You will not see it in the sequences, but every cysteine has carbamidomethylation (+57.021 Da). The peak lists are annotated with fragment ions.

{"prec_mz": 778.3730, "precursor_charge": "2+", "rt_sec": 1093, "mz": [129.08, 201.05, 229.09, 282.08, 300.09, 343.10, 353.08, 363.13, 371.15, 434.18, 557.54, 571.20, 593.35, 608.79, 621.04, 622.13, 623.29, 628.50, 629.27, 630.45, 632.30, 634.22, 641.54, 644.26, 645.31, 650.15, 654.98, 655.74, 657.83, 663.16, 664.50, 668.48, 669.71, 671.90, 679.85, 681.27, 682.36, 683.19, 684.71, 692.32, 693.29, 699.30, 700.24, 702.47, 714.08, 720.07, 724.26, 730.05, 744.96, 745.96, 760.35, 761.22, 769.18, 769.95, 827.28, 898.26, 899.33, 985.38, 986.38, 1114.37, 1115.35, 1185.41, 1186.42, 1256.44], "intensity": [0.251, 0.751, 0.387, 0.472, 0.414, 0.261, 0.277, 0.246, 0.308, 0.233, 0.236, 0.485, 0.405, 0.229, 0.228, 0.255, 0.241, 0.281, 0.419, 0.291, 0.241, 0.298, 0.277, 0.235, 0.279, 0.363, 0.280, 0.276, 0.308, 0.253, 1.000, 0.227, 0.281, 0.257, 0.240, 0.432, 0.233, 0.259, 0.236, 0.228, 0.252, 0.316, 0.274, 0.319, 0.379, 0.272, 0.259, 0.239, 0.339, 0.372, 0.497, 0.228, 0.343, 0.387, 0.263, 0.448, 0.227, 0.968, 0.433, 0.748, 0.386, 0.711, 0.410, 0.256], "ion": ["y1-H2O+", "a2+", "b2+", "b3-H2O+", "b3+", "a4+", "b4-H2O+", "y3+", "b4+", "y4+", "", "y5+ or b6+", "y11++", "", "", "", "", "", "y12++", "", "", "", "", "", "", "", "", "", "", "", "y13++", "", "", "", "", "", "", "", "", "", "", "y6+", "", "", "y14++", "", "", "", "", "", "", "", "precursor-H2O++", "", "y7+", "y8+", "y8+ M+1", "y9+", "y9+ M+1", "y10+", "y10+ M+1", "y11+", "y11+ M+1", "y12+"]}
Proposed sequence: EVAAAESAQQHASEK
Est. probability: 99%
Other candidates: none in contention
Chemical formula: C63H102N20O26
Monoisotopic mass: 1554.7274 Da
Explained intensity: 53%
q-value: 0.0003
Organism: Exaiptasia diaphana

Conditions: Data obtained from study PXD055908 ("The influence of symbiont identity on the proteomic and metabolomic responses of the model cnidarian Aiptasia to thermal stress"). The sample was prepared from Exaiptasia diaphana. The sample: material: host tissue fraction (symbionts removed). Protease: trypsin. Peptides were fragmented with HCD and the spectra were recorded on Orbitrap Fusion Lumos. Fragments were measured at unit resolution, so match them within 0.5 m/z.